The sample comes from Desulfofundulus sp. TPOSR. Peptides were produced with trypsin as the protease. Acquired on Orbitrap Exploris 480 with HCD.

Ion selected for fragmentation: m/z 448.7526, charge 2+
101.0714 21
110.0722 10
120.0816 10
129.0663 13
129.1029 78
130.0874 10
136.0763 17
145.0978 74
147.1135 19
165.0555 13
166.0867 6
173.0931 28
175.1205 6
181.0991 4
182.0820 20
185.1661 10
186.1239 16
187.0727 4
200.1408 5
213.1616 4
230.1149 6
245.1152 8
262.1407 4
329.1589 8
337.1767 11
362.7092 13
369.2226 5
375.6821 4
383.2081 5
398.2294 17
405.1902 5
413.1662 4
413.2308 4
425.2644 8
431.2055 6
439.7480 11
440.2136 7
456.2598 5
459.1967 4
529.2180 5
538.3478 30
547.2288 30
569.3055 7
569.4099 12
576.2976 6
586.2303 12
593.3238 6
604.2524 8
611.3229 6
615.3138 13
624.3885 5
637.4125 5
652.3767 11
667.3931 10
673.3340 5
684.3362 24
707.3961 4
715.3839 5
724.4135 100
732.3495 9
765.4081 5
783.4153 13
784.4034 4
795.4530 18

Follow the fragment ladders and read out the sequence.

From precursor m/z 448.7526 and charge 2+, the neutral mass comes to 895.491 Da.

y series | from C-terminus | start H2O + H+ (19.018):
y 425.2644: +406.2466 = unidentified residues
y 538.3478: +113.0834 = L/I
y 667.3931: +129.0453 = E
y 724.4135: +57.0204 = G
y 795.4530: +71.0395 = A
The last y ion falls 101.04 short of MH+, which corresponds to T

b-ion series, N-terminus onward, starting at 1.007 (a proton):
b2 173.0931: +172.0858 = tentatively A + T, order unknown
b3 230.1149: +57.0218 = G
b 765.4081: +535.2932 = unidentified residues
Going from the last b ion to the whole peptide (MH+ minus water): 113.08 = L/I

Between the cleavages of b 765.4081 and y 425.2644, by the precursor mass: 293.17 = tentatively H + R, order unknown

The steps fix TAGEL[293.17 Da]L, where a mass stands for residues that they leave open. Each L may be isoleucine.

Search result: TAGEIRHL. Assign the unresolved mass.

Gap 293.17 -> RH (293.160)
Peptide mass: 895.488 Da (calculated).

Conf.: 99%
Ions assigned: internal AG-CO 101.0714; immonium H 110.0722; internal AG 129.0663; a2 145.0978; b2 173.0931; internal GE 187.0727; b3 230.1149; y6^2 362.7092; b7^2 383.2081; y7^2 398.2294; y3 425.2644; prec-H2O^2 439.7480; internal GEIR 456.2598; y4 538.3478; b6-NH3 611.3229; y5 667.3931; y6 724.4135; b7 765.4081; y7 795.4530